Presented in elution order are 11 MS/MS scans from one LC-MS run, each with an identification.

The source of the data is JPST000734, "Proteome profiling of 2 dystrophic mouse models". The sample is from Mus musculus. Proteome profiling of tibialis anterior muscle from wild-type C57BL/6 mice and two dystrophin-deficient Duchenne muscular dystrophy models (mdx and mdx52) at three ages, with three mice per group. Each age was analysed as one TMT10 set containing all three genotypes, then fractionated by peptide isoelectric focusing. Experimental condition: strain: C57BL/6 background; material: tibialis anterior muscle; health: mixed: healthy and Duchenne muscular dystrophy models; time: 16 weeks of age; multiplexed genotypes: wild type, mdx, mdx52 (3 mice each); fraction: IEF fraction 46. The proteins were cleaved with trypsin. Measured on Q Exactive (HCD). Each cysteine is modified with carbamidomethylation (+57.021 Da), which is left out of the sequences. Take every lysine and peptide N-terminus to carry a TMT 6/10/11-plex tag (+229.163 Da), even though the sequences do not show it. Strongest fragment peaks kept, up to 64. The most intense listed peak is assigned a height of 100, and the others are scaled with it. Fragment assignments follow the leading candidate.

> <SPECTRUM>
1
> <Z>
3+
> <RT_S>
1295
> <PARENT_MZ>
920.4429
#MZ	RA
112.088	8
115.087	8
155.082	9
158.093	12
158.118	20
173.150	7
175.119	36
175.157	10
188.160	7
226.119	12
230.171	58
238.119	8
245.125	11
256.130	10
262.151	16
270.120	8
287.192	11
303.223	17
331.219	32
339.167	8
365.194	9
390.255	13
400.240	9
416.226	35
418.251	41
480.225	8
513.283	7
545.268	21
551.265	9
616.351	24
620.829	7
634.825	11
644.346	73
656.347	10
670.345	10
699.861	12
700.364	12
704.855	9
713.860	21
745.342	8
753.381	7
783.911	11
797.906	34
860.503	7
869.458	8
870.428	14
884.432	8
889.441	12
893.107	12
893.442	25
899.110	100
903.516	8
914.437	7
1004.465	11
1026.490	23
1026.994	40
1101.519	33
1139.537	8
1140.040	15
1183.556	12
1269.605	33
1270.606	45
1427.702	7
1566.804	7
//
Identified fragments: y1 = 175.12, y2 = 262.15, y4 = 480.23, b1 = 331.22, b2 = 418.25, b4 = 644.35, b6 = 869.46, b7^2+ = 513.28, b9^2+ = 634.83, b10^2+ = 670.35, b11^2+ = 713.86, b13^2+ = 797.91, y1-NH3 = 158.09, y2-NH3 = 245.13, y4-CH4SO = 416.23, y5-CH4SO = 545.27, y10-CH4SO = 1004.47, y11-CH4SO = 1101.52, y13-CH4SO = 1269.61, b2-H2O = 400.24, b11-H2O^2+ = 704.86, b12-H2O^2+ = 753.38, a1 = 303.22, a2 = 390.26, a4 = 616.35, prec-CH4SO^3+ = 899.11, prec-H2O^3+ = 914.44, int APG = 226.12, int ASP-H2O = 238.12, int ASP = 256.13, R-NH3 immonium = 112.09, whole tag = 230.17, y13-CH4SO 13C = 1270.61
Peptide: TSPEPQRENASPAPGTTAEEAM(+15.99)SR [very strong, 99%]
Monoisotopic mass: 2758.3031 Da | Bonds covered: 12 of 23 | From protein: Large proline-rich protein BAG6 (Bag6, Q9Z1R2)

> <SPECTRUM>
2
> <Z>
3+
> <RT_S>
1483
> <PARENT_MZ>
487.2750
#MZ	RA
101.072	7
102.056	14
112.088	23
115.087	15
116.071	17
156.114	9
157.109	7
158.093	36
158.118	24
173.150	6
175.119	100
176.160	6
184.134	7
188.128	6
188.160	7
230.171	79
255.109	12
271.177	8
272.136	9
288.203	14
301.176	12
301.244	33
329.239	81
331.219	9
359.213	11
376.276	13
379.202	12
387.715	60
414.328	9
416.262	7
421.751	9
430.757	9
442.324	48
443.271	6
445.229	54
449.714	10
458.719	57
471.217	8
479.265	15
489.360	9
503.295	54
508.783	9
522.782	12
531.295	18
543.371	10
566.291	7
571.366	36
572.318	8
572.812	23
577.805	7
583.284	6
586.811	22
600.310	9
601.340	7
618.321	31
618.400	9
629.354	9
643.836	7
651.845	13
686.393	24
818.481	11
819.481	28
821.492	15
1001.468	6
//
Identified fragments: y1 = 175.12, y2 = 288.20, y3 = 416.26, y4 = 503.30, y5 = 618.32, y6^2+ = 387.72, y7^2+ = 445.23, y9^2+ = 566.29, b1 = 329.24, b2 = 442.32, b3 = 571.37, b4 = 686.39, b5^2+ = 421.75, b6^2+ = 479.27, b7^2+ = 522.78, b8^2+ = 586.81, y1-H2O = 157.11, y1-NH3 = 158.09, y2-NH3 = 271.18, y5-H2O = 600.31, y6-NH3^2+ = 379.20, y8-NH3 = 1001.47, b8-H2O^2+ = 577.81, a1 = 301.24, a2 = 414.33, a3 = 543.37, int DR = 272.14, Q immonium = 101.07, E immonium = 102.06, R-NH3 immonium = 112.09, whole tag = 230.17
Peptide: VIEDRDSQLR [very strong, 99%]
Monoisotopic mass: 1458.7993 Da | Bonds covered: 9 of 9 | From protein: Nuclear pore complex protein Nup93 (Nup93, Q8BJ71)

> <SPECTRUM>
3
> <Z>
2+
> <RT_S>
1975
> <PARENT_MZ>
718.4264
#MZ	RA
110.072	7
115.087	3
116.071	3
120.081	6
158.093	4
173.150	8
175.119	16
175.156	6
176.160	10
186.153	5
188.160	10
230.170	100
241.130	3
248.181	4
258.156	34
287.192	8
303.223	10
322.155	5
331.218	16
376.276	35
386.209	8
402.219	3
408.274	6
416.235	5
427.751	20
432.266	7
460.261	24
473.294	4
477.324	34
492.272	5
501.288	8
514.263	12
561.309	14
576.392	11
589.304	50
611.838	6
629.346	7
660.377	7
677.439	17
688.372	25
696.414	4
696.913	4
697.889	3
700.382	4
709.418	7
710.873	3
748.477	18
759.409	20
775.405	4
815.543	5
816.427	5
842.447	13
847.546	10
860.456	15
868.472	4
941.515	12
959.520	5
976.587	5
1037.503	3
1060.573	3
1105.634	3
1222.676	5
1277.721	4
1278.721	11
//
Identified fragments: y1 = 376.28, y2 = 477.32, y3 = 576.39, y4 = 677.44, y5 = 748.48, y6 = 847.55, y7 = 976.59, y8 = 1105.63, b1 = 331.22, b2 = 460.26, b3 = 589.30, b4 = 688.37, b5 = 759.41, b6 = 860.46, b7 = 959.52, b8 = 1060.57, b6-H2O = 842.45, b7-H2O = 941.52, a1 = 303.22, a2 = 432.27, a3 = 561.31, a4 = 660.38, prec-H2O^2+ = 709.42, whole tag = 230.17
Peptide: TEEVATVTK [very strong, 99%]
Monoisotopic mass: 1434.8336 Da | Bonds covered: 8 of 8 | From protein: Protein 4.1 (Epb41, A0A068WAQ5)

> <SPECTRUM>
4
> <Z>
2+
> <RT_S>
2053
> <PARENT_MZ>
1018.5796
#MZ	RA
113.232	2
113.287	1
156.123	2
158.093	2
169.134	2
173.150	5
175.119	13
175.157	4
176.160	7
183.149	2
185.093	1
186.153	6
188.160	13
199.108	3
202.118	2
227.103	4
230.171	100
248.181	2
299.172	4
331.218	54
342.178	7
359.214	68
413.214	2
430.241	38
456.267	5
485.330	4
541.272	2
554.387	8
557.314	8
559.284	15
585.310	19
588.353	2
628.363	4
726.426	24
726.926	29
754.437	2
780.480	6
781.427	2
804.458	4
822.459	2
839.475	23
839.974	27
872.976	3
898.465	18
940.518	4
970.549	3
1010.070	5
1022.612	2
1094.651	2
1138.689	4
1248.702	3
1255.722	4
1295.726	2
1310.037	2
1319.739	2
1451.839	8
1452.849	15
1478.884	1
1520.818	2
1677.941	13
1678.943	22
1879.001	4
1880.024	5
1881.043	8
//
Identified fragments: y1 = 175.12, y4 = 430.24, y5 = 559.28, y8 = 898.47, y9 = 1255.72, y9^2+ = 628.36, y11 = 1451.84, y11^2+ = 726.43, b1 = 359.21, b2 = 456.27, b3 = 585.31, b5 = 781.43, b6 = 1138.69, b11 = 1677.94, b11^2+ = 839.48, y1-NH3 = 158.09, y3-NH3 = 342.18, y4-NH3 = 413.21, y5-H2O = 541.27, a1 = 331.22, a3 = 557.31, prec-NH3^2+ = 1010.07, int PS = 185.09, int PE-CO = 199.11, int PE = 227.10, int PVK = 554.39, int PEPVK = 780.48, whole tag = 230.17, y11^2+ 13C = 726.93, b11^2+ 13C = 839.97, b11 13C = 1678.94
Peptide: EPEPVKPLEEAPSR [very strong, 99%]
Monoisotopic mass: 2035.1356 Da | Bonds covered: 9 of 13 | From protein: Protein phosphatase 1 regulatory subunit 3A (Ppp1r3a, Q99MR9)

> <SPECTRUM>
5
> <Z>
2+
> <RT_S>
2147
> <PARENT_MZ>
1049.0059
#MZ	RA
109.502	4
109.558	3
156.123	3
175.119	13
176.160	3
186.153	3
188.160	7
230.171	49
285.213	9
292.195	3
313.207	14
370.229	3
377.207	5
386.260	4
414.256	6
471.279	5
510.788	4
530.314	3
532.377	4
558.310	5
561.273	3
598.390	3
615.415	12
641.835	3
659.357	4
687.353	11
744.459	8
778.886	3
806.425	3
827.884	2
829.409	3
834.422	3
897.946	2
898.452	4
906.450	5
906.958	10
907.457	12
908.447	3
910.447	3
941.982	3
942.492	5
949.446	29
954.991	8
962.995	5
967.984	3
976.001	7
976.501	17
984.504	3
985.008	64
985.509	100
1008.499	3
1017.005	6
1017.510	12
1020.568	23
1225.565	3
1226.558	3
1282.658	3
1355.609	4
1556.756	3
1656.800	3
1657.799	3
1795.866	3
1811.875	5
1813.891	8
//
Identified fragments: y1 = 175.12, y2 = 532.38, b1 = 377.21, y3-CH4SO = 615.42, y4-CH4SO = 744.46, y6-CH4SO = 1020.57, y8-CH4SO = 1282.66, y12-CH4SO = 1656.80, b2-CH4SO = 414.26, b3-CH4SO = 471.28, b4-CH4SO = 558.31, b5-CH4SO = 687.35, b6-CH4SO = 834.42, b7-CH4SO = 949.45, b9-CH4SO = 1225.57, prec-CH4SO^2+ = 1017.01, whole tag = 230.17, prec-CH4SO^2+ 13C = 1017.51, b9-CH4SO 13C = 1226.56, y12-CH4SO 13C = 1657.80
Peptide: M(+15.99)TGSEFDFEEM(+15.99)KR [strong, 90%]
Monoisotopic mass: 2095.9960 Da | Bonds covered: 3 of 12 | From protein: Rab GDP dissociation inhibitor beta (Gdi2, Q61598)

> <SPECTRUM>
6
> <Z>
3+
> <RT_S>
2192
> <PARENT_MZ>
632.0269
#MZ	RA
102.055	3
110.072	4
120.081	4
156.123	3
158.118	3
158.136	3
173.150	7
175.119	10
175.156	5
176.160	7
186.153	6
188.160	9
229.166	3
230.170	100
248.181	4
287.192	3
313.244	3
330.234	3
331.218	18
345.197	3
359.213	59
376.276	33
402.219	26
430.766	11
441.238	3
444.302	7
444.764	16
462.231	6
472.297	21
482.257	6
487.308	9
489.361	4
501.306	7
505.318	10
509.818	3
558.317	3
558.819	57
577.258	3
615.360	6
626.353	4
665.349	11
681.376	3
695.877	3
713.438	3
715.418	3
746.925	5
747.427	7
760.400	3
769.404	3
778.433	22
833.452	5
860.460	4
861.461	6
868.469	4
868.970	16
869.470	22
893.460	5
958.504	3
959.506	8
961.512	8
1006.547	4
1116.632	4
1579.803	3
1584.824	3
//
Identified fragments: y1 = 376.28, y2 = 505.32, y3 = 665.35, y4 = 778.43, y5 = 893.46, y6 = 1006.55, y8^2+ = 746.93, b1 = 287.19, b2 = 402.22, b4^2+ = 444.76, b5^2+ = 501.31, b6 = 1116.63, b6^2+ = 558.82, b7^2+ = 615.36, y2-H2O = 487.31, prec-NH3^3+ = 626.35, int DKEL = 715.42, E immonium = 102.06, whole tag = 230.17, y8^2+ 13C = 747.43
Peptide: GDKELDLCEK [very strong, 99%]
Monoisotopic mass: 1893.0486 Da | Bonds covered: 8 of 9 | From protein: Titin (Ttn, A2ASS6)

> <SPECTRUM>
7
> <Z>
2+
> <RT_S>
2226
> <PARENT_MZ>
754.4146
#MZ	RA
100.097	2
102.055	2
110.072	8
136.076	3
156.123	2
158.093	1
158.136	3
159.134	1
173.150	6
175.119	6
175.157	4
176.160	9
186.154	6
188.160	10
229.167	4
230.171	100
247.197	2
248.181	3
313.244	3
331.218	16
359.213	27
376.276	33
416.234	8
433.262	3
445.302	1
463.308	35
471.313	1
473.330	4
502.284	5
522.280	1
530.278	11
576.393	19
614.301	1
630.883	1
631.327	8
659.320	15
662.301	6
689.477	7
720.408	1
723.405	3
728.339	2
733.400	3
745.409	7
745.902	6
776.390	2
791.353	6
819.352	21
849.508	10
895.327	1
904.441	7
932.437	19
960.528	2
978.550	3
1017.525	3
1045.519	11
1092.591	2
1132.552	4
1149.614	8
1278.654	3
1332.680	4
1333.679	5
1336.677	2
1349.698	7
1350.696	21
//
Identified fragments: y1 = 376.28, y2 = 463.31, y3 = 576.39, y4 = 689.48, y5 = 849.51, y6 = 978.55, y7 = 1092.59, y8 = 1149.61, b1 = 359.21, b2 = 416.23, b3 = 530.28, b4 = 659.32, b5 = 819.35, b6 = 932.44, b7 = 1045.52, b8 = 1132.55, y2-H2O = 445.30, a1 = 331.22, a3 = 502.28, a4 = 631.33, a5 = 791.35, a6 = 904.44, a7 = 1017.53, prec-H2O^2+ = 745.41, prec-NH3^2+ = 745.90, E immonium = 102.06, whole tag = 230.17
Peptide: EGNECLLSK [very strong, 99%]
Monoisotopic mass: 1506.8118 Da | Bonds covered: 8 of 8 | From protein: Dual E2 ubiquitin-conjugating enzyme/E3 ubiquitin-protein ligase BIRC6 (Birc6, O88738)

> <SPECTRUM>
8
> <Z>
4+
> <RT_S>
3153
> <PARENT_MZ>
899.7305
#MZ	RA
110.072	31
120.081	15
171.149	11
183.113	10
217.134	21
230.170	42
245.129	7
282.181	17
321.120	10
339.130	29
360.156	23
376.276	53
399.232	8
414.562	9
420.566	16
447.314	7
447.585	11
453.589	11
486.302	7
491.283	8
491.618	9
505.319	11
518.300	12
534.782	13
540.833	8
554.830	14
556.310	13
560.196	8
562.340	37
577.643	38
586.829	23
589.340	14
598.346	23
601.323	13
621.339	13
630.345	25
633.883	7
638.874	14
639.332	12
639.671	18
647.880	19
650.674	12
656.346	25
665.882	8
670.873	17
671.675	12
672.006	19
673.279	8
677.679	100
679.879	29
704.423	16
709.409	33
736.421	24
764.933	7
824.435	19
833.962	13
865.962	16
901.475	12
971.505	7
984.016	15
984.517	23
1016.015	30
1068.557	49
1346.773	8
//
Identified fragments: y1 = 376.28, y2 = 505.32, y3 = 562.34, y4 = 709.41, y5 = 824.44, y6 = 971.51, y7 = 1068.56, y7^2+ = 534.78, b5^2+ = 518.30, b6^2+ = 586.83, b7^2+ = 630.35, b7^3+ = 420.57, b8^2+ = 679.88, b8^3+ = 453.59, b9^2+ = 736.42, b9^3+ = 491.28, b10^2+ = 764.93, b12^2+ = 865.96, b12^3+ = 577.64, b13^2+ = 901.48, b13^3+ = 601.32, b14^3+ = 639.33, b15^2+ = 1016.02, b15^3+ = 677.68, b7-H2O^2+ = 621.34, b8-H2O^2+ = 670.87, int PF-CO = 217.13, int PF = 245.13, int PFD = 360.16, H immonium = 110.07, F immonium = 120.08, whole tag = 230.17, b9^3+ 13C = 491.62, b14^3+ 13C = 639.67
Peptide: M(+15.99)KETAHSVLGSDANDVVVTVPFDFGEK [very strong, 99%]
Monoisotopic mass: 3594.8848 Da | Bonds covered: 17 of 26 | From protein: Heat shock 70 kDa protein 14 (Hspa14, Q99M31)

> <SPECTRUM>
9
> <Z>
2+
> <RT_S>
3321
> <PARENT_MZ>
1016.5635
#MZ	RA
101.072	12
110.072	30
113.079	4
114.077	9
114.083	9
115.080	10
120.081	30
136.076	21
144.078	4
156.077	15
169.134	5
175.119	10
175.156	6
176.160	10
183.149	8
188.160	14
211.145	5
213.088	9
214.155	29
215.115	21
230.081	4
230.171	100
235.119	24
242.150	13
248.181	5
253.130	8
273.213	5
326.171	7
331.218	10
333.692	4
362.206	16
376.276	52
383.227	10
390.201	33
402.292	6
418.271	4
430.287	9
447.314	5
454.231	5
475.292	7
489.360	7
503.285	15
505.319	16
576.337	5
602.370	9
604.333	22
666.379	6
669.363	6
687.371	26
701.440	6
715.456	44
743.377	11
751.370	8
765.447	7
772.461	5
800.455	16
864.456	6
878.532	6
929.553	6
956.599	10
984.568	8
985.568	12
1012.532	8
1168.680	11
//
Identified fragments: y1 = 376.28, y2 = 505.32, y4 = 715.46, y6 = 956.60, y8 = 1168.68, b1 = 390.20, b2 = 503.29, b3 = 604.33, b4 = 751.37, b5 = 864.46, b4-CH4SO = 687.37, b5-CH4SO = 800.46, b7-CH4SO = 1012.53, a1 = 362.21, a2 = 475.29, a3 = 576.34, prec-CH4SO^2+ = 984.57, int LPD = 326.17, int PDLQ = 454.23, Q immonium = 101.07, whole tag = 230.17
Peptide: CLTM(+15.99)LPDLQPLEK [very strong, 99%]
Monoisotopic mass: 2031.1150 Da | Bonds covered: 9 of 12 | From protein: Telomerase protein component 1 (Tep1, P97499)

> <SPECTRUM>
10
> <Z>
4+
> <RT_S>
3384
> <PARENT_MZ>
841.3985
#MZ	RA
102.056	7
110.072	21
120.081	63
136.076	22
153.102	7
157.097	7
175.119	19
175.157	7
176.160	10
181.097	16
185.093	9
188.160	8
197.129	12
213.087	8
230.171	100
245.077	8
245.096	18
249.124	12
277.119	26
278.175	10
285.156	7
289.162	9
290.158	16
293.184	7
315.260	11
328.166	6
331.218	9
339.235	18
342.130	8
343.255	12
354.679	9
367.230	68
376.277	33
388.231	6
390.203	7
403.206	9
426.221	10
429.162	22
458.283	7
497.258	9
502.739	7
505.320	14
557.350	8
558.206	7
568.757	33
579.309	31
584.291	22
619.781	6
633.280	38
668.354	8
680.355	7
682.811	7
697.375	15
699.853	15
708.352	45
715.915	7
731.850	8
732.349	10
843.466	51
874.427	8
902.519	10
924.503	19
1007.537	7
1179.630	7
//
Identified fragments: y1 = 175.12, y2 = 289.16, y3 = 426.22, y4 = 497.26, y5 = 584.29, y6 = 697.38, y9 = 924.50, y13^2+ = 731.85, b1 = 367.23, b3 = 579.31, b3^2+ = 290.16, b4 = 708.35, b4^2+ = 354.68, b5^2+ = 403.21, b8^2+ = 568.76, b9^2+ = 633.28, b10^2+ = 682.81, y10-CH4SO = 1007.54, y13-CH4SO^2+ = 699.85, b6-H2O = 874.43, a1 = 339.24, a4 = 680.36, int PS-CO = 157.10, int PS = 185.09, int PD = 213.09, int DE = 245.08, int PM(+15.99) = 245.10, int FE-CO = 249.12, int FE = 277.12, int PDE = 342.13, int FEL = 390.20, int DEPS = 429.16, int PSEDE = 558.21, E immonium = 102.06, H immonium = 110.07, F immonium = 120.08, whole tag = 230.17, y13^2+ 13C = 732.35
Peptide: HPDEPSEDEVFELFPM(+15.99)FM(+15.99)GGLLSAHNR [very strong, 99%]
Monoisotopic mass: 3361.5587 Da | Bonds covered: 15 of 26 | From protein: NLR family member X1 (Nlrx1, Q3TL44)

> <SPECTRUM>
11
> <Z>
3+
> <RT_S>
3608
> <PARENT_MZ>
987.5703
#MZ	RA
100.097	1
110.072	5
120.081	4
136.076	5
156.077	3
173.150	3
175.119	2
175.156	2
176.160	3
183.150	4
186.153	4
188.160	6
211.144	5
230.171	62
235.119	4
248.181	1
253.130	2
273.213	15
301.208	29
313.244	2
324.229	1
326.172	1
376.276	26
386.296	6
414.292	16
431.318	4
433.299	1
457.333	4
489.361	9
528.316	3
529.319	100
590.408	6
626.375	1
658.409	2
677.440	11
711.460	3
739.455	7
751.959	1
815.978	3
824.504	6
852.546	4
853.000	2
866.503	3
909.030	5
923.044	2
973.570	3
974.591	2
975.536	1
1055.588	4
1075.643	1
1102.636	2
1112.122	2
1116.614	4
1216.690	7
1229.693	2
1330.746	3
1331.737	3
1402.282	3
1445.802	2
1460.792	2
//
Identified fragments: y1 = 376.28, y2 = 489.36, y3 = 590.41, y4 = 677.44, y5 = 824.50, y7 = 1116.61, y8 = 1229.69, y9 = 1330.75, y11^2+ = 909.03, y16^2+ = 1216.69, b1 = 301.21, b2 = 414.29, b3 = 529.32, b4 = 626.38, b5 = 739.46, b6 = 852.55, b10^2+ = 815.98, b11^2+ = 866.50, b12^2+ = 923.04, a1 = 273.21, a2 = 386.30, a5 = 711.46, int PL-CO = 183.15, int PL = 211.14, int PLL = 324.23, int LDP = 326.17, F immonium = 120.08, Y immonium = 136.08, whole tag = 230.17
Peptide: ALDPLLYEKETLEYFSTLK [very strong, 99%]
Monoisotopic mass: 2959.6767 Da | Bonds covered: 15 of 18 | From protein: Geranylgeranyl transferase type-2 subunit alpha (Rabggta, Q9JHK4)